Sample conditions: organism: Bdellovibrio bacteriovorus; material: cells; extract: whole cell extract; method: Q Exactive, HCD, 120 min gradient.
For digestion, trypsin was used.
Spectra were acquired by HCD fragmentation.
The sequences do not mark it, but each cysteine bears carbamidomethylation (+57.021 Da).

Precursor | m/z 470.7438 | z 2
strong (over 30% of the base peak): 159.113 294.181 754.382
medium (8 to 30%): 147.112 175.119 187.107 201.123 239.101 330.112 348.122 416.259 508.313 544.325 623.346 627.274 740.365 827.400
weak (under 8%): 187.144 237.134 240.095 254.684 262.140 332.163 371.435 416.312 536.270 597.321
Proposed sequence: SVMDTIFK (0.99)
Molecular formula: C42H69N9O13S; Calculated mass: 939.4736 Da; Bond coverage: 5 of 7; Stretches of unproven order: S1-V2, T5-I6
Fragment ions: y1 = 147.112, a2 = 159.113, b2 = 187.107, y2 = 294.181, int MDT-H2O = 330.112, int MDT = 348.122, y4 = 508.313, y5 = 623.346, y6 = 754.382